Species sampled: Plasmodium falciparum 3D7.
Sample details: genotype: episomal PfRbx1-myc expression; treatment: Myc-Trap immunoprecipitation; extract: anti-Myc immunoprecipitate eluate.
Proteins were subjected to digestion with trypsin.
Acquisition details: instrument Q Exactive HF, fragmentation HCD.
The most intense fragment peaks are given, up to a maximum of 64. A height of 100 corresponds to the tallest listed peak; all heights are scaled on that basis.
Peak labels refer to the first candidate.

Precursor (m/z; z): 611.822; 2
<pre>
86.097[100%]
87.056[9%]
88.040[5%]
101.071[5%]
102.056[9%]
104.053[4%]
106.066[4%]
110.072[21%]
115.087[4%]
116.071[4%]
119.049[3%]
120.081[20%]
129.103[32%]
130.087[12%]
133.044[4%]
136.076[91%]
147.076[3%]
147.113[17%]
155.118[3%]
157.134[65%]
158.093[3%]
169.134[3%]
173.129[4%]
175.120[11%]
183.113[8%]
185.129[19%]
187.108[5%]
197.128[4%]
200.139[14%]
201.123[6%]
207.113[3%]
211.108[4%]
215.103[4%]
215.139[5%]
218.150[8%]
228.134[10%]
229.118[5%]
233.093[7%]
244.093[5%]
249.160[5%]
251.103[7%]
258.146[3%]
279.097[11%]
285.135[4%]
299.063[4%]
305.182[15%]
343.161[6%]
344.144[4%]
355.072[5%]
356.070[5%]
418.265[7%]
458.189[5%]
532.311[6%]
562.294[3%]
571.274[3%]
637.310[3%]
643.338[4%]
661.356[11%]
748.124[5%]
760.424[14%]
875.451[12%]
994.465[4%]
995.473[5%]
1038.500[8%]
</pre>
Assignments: 86.097 is imm L/I, 87.056 is imm N, 88.040 is imm D, 102.056 is imm E, 129.103 is y1-H2O+, 130.087 is y1-NH3+, 136.076 is imm Y, 147.113 is y1+, 157.134 is a2+, 185.129 is b2+, 187.108 is int(DV-CO), 200.139 is y2-H2O+, 201.123 is y2-NH3+, 211.108 is int(VE-H2O), 215.103 is int(DV), 218.150 is y2+, 228.134 is int(NL), 229.118 is int(VE), 244.093 is int(EN), 251.103 is int(YD-CO), 258.146 is y5-NH3++, 279.097 is int(YD), 305.182 is y3+, 343.161 is int(VEN), 344.144 is int(DVE), 418.265 is y4+, 458.189 is int(DVEN), 532.311 is y5+, 562.294 is b5+, 643.338 is y6-H2O+, 661.356 is y6+, 760.424 is y7+, 875.451 is y8+, 1038.500 is y9+
Possible peptides:
  ALYDVENLSAK | confident, 99%
Mods: none | Elemental formula: C54H87N13O19 | Calculated monoisotopic mass: 1221.6241 Da | Intensity explained: 76% | Bonds covered: 9 of 10 | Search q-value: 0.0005 | Protein match: ATP-dependent protease subunit ClpQ (PF3D7_1230400, Q8I5B6) | Protein positions: 171-181 | Organism: Plasmodium falciparum | Residues whose order the peaks leave open: A1-L2